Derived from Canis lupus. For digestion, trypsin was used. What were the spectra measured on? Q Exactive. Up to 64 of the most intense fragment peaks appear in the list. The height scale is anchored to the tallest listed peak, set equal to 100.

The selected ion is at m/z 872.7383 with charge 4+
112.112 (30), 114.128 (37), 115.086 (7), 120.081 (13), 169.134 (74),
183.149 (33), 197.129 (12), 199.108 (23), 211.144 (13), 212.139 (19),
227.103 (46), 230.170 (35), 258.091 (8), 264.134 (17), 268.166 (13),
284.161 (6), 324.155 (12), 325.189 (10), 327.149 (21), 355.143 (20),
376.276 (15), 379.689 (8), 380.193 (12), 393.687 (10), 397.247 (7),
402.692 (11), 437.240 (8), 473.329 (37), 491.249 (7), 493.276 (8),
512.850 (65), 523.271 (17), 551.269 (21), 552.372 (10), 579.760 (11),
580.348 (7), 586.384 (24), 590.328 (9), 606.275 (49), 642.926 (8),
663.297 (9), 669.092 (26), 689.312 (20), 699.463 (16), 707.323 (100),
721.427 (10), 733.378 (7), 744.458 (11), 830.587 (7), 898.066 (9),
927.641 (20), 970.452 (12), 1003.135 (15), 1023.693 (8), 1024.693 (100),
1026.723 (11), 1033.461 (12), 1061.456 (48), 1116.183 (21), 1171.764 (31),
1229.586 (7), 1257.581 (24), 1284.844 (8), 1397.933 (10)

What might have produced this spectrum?
(+229.16)-C(+57.02)TDTPPC(+57.02)PVPEPLGGPSVLIFPPK(+229.16)PK(+229.16) - 0.99

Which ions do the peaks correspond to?
707.323 b4 | 1024.693 y5 | 169.134 internal PV-CO | 512.850 y5^2+ | 606.275 b3 | 1061.456 b7 | 227.103 internal PE | 473.329 y2 | 230.170 tag ion | 183.149 internal PL-CO | 1171.764 y6 | 669.092 y15^3+ | 1257.581 b9 | 586.384 y6^2+ | 199.108 internal TP | 1116.183 y17^2+ | 551.269 internal PPC(+57.02)PV | 689.312 b4-H2O | 927.641 y4 | 355.143 internal PPC(+57.02) | 699.463 y8^2+ | 1003.135 y15^2+ | 376.276 y1 | 120.081 F immonium | 268.166 internal PLG | 211.144 internal PL | 1033.461 a7 | 324.155 internal PEP | 197.129 internal PV | 744.458 y17^3+ | 325.189 internal PLGG | 552.372 internal PPK(+229.16) | 1397.933 y8 | 898.066 y13^2+ | 258.091 internal PC(+57.02) | 642.926 y7^2+ | 437.240 internal PEPL | 1284.844 y7 | 397.247 internal PSVL | 1229.586 a9 | 830.587 y3 | 491.249 b2 | 284.161 internal PSV

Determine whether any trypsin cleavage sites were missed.
None present.

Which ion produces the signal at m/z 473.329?
The ion at m/z 473.329 is y2, corresponding to the last 2 residues (PK), charge 1+.